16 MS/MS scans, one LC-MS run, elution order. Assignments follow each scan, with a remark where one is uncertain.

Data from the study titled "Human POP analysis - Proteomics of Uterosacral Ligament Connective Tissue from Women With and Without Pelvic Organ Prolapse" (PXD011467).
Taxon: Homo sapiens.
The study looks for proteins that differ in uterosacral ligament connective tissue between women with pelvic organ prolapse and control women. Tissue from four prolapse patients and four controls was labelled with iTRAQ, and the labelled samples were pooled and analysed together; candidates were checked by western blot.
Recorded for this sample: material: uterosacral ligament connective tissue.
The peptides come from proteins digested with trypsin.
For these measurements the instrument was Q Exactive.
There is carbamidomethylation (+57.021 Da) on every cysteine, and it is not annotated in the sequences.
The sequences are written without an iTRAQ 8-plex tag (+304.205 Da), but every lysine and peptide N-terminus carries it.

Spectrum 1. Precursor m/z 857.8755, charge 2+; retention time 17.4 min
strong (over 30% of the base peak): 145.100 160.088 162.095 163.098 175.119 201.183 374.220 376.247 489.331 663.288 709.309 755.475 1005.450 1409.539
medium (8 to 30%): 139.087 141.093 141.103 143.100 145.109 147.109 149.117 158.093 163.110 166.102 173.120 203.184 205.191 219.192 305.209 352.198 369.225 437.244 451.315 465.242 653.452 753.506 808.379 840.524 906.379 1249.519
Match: CEDVNECEAQR at M+1, very strong
Interpreted peaks: y1 175.12, y3 374.22, y5 663.29, y7 906.38, y8 1005.45, y10 1249.52, b1 465.24, b3 709.31, b4 808.38, y1-NH3 158.09, a1 437.24

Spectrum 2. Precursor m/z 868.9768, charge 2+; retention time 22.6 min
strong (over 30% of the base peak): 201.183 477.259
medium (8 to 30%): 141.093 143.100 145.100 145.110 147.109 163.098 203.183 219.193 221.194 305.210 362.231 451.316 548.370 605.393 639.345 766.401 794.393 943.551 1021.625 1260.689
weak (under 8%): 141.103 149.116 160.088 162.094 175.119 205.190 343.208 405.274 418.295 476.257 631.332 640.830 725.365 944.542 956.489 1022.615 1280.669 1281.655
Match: GDPGYP(+15.99)GPAGPK, moderate
Interpreted peaks: y1 451.32, y2 548.37, y3 605.39, y7 943.55, y10 1260.69, b1 362.23, b2 477.26, b4 631.33, b5 794.39, a5 766.40, whole tag 305.21

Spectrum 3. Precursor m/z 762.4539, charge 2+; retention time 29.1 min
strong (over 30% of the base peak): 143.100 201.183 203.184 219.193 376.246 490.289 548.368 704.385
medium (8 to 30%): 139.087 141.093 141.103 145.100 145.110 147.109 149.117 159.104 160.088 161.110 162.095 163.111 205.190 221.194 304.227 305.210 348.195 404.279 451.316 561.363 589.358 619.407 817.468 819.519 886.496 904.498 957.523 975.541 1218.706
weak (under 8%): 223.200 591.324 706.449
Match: ANVDISAPK at M+1, very strong
Interpreted peaks: y1 451.32, y2 548.37, y3 619.41, y5 819.52, b1 376.25, b2 490.29, b3 589.36, b4 704.39, b5 817.47, b6 904.50, b7 975.54, b6-H2O 886.50, b7-H2O 957.52, a3 561.36, whole tag 305.21

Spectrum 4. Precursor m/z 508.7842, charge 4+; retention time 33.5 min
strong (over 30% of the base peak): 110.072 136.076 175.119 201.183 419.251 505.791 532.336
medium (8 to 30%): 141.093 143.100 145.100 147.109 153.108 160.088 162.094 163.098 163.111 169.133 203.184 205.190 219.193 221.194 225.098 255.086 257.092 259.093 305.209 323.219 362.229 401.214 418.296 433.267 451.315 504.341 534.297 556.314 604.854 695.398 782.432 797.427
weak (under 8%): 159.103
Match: GGIYSHTPVSLGRPER at M+2, very strong
Interpreted peaks: y1 175.12, y3 401.21, y9^2+ 505.79, y10^2+ 556.31, b1 362.23, b2 419.25, b3 532.34, b4 695.40, b5 782.43, y7-NH3 797.43, a3 504.34, internal-SH 225.10, imm. H 110.07, imm. Y 136.08, whole tag 305.21

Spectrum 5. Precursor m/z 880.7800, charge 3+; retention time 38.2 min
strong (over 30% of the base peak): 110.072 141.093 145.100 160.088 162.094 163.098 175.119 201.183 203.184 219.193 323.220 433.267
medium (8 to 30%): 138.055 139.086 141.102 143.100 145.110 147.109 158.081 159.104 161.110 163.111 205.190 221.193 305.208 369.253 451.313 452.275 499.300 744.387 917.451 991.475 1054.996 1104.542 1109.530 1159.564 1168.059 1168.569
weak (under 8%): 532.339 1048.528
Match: QVQFSEEHWVHESGRPVQR at M+1, moderate; alternatively QVQ(+0.98)FSEEHWVHESGRPVQR, very weak
The extra dalton could be deamidation or an isotope peak.
Interpreted peaks for the first candidate: y1 175.12, y4 499.30, y12^2+ 744.39, b1 433.27, b2 532.34, y9-NH3 1048.53, imm. H 110.07

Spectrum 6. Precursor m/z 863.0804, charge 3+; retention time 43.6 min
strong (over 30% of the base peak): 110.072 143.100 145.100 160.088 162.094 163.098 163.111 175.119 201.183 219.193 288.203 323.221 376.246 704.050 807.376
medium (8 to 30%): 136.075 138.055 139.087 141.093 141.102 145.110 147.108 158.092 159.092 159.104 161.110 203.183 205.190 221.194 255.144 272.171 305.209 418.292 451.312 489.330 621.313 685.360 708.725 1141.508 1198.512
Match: AIHCPRPHDFEN(+0.98)GEYWPR at M+1, moderate
Interpreted peaks: y1 175.12, y2 272.17, y4 621.31, y6 807.38, y9 1198.51, b1 376.25, b2 489.33, y1-NH3 158.09, y2-NH3 255.14, imm. H 110.07, imm. Y 136.08, imm. W 159.09, whole tag 305.21

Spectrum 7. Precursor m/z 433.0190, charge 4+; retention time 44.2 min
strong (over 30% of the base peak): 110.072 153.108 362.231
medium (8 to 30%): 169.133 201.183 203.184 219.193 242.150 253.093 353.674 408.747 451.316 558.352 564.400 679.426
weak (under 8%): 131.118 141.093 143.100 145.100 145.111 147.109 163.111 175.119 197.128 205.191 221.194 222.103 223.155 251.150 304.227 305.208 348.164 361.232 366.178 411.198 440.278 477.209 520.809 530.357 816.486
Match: GPVLQLHDLK at M+1, strong
Interpreted peaks: y1 451.32, y2 564.40, y3 679.43, y4 816.49, y4^2+ 408.75, b1 362.23, b3 558.35, y6-NH3^2+ 520.81, a3 530.36, internal-PV-CO 169.13, internal-PV 197.13, internal-LH-CO 223.16, internal-LQ 242.15, internal-LH 251.15, internal-HD 253.09, internal-LHD 366.18, imm. H 110.07

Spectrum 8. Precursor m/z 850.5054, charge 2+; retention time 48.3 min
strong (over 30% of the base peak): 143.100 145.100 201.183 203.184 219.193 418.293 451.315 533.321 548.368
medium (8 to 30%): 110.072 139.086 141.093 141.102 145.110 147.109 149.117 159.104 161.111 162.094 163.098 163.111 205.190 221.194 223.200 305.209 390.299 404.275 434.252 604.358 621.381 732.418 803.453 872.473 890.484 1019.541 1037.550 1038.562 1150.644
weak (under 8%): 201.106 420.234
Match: LDAQASFLPK at M+2, very strong
Interpreted peaks: y1 451.32, y2 548.37, b1 418.29, b2 533.32, b3 604.36, b4 732.42, b5 803.45, b6 890.48, b7 1037.55, b8 1150.64, b6-H2O 872.47, b7-H2O 1019.54, a1 390.30, whole tag 305.21, b7 iso1 1038.56

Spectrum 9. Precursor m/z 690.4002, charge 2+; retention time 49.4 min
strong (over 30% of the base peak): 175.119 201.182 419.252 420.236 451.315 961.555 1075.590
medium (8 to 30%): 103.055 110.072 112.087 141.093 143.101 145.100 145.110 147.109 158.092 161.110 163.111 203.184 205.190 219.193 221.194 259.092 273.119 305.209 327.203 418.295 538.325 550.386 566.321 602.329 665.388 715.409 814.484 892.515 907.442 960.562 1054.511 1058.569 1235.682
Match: NFVINVVN(+0.98)R, very strong
Interpreted peaks: y1 175.12, y5 602.33, y6 715.41, y7 814.48, y8 961.56, b1 419.25, b2 566.32, b3 665.39, b5 892.52, y1-NH3 158.09, y2-NH3 273.12, a2 538.33, internal-VIN 327.20, imm. R-NH3 112.09

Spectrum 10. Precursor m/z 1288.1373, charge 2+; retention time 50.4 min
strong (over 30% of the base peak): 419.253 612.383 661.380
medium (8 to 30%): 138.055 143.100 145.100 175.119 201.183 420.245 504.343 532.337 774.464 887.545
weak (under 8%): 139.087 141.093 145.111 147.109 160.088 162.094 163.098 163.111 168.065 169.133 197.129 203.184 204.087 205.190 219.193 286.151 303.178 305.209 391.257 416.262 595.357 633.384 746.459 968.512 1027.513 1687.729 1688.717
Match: NIELICQENEGENDPVLQR at M+1, strong
Interpreted peaks: y1 175.12, y2 303.18, y3 416.26, y5 612.38, y9 1027.51, y14 1687.73, b1 419.25, b2 532.34, b3 661.38, b4 774.46, b5 887.55, y2-NH3 286.15, y5-NH3 595.36, a1 391.26, a2 504.34, a3 633.38, internal-PV-CO 169.13, internal-PV 197.13, whole tag 305.21

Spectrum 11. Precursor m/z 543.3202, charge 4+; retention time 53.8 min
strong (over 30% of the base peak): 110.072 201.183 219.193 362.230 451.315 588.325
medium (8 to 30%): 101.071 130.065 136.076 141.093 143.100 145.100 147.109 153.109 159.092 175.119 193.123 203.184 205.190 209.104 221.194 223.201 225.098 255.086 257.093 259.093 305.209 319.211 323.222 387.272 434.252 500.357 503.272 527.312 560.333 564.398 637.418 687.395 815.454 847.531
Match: GPEVQLVAHSPWLK at M+1, very strong
Interpreted peaks: y1 451.32, y2 564.40, y4 847.53, b1 362.23, b3 588.33, b4 687.40, b5 815.45, y6-H2O^2+ 527.31, a3 560.33, internal-AH 209.10, internal-HS 225.10, imm. Q 101.07, imm. H 110.07, imm. W 159.09, whole tag 305.21

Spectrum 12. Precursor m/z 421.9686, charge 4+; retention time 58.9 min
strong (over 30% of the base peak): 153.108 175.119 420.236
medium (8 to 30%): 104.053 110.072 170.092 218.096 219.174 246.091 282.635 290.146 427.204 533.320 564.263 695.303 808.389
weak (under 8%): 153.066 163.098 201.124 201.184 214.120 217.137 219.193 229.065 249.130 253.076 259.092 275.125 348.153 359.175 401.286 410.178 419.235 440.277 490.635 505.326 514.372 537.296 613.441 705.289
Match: DIVNMLMHHDR, very strong
Interpreted peaks: y1 175.12, y2 290.15, y3 427.20, y4 564.26, y4^2+ 282.64, y5 695.30, y5^2+ 348.15, y6 808.39, b1 420.24, b2 533.32, y3-NH3 410.18, a2 505.33, internal-VN 214.12, internal-NM-CO 218.10, internal-NM 246.09, internal-HH 275.13, internal-NML 359.18, imm. M 104.05, imm. H 110.07

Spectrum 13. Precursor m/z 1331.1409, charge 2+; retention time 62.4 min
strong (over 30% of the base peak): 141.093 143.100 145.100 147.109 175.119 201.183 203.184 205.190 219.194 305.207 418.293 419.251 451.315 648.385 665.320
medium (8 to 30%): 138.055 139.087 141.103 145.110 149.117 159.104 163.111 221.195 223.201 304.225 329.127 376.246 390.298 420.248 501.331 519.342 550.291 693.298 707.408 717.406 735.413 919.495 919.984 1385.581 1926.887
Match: LTESPCALVASQYGWSGNMER at M+1, strong
Interpreted peaks: y1 175.12, y6 693.30, y12 1385.58, b1 418.29, b2 519.34, b3 648.39, b4 735.41, b2-H2O 501.33, b4-H2O 717.41, a1 390.30, internal-PCA 329.13

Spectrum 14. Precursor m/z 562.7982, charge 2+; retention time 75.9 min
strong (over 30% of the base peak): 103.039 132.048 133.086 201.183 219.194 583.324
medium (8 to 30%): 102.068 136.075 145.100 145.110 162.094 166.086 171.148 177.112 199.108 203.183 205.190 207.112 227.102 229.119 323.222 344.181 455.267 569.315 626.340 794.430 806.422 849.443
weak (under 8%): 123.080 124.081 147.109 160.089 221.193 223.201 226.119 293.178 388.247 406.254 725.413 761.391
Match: TYGVSFF, strong
Interpreted peaks: y1 166.09, b1 406.25, b2 569.32, b3 626.34, b4 725.41, b5-H2O 794.43, imm. Y 136.08

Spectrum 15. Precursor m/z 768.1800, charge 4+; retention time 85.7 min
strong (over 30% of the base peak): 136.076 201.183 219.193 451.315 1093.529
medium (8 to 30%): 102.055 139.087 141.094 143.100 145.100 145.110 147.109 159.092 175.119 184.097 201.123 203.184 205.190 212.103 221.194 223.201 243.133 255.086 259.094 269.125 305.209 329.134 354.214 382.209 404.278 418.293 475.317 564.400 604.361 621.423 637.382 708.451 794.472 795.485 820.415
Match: GIETGSEDLEILPNGLAFISSGLK at M+1, moderate; alternatively GIETGSEDLEILPN(+0.98)GLAFISSGLK, very weak
The extra dalton could be deamidation or an isotope peak.
Interpreted peaks for the first candidate: y1 451.32, y2 564.40, y3 621.42, y4 708.45, y5 795.49, b2 475.32, b3 604.36, b8 1093.53, internal-PNG 269.13, internal-LPNG 382.21, imm. E 102.06, whole tag 305.21

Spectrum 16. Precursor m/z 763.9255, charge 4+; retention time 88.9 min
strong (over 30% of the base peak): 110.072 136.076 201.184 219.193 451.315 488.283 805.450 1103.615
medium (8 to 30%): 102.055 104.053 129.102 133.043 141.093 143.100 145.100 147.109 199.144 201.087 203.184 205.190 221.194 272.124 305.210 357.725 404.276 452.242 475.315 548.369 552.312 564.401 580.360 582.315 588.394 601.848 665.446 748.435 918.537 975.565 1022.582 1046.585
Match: GLLCGLGAGVAEAVVVVCPMETIK at M+1, very strong
Interpreted peaks: y1 451.32, y2 564.40, y3 665.45, y6 1022.58, b2 475.32, b3 588.39, b4 748.44, b5 805.45, b6 918.54, b7 975.57, b8 1046.59, b9 1103.62, internal-AEA 272.12, imm. E 102.06, imm. M 104.05, imm. C(cam) 133.04, whole tag 305.21